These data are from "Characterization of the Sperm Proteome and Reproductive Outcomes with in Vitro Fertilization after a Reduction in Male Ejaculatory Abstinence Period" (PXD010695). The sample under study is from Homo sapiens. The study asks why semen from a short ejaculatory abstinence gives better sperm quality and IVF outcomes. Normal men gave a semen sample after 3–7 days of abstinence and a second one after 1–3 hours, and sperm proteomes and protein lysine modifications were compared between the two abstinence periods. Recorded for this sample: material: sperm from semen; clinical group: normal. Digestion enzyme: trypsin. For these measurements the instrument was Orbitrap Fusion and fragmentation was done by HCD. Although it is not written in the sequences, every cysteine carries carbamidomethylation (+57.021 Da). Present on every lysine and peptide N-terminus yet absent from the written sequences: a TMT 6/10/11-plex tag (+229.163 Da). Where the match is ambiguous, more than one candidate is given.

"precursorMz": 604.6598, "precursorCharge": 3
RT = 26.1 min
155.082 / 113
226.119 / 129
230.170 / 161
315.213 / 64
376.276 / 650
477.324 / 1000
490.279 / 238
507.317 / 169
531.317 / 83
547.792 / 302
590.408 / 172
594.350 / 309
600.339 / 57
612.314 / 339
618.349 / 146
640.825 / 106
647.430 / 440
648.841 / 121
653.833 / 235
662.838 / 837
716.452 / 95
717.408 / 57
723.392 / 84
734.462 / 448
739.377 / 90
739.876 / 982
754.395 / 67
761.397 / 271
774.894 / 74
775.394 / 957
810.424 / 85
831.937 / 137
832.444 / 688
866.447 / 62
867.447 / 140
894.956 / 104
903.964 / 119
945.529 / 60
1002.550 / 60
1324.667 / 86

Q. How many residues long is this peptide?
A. Length: 13 residues.

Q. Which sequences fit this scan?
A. AVMSVDLGSESMK, probability 99%

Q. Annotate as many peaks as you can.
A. 230.170 intact tag; 376.276 y1; 507.317 y2; 531.317 b3; 594.350 y3; 600.339 b4-H2O; 618.349 b4; 723.392 y4; 810.424 y5; 832.444 b6; 867.447 y6; 945.529 b7; 1002.550 b8

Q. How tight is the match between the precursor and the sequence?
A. Calculation gives m/z 604.6598, hence an error of +0.1 ppm.

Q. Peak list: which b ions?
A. b3, b4, b6, b7 and b8.

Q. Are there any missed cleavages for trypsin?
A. There are none.

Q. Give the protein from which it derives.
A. Hypoxia up-regulated protein 1 (HYOU1, Q9Y4L1), residues 34 to 46.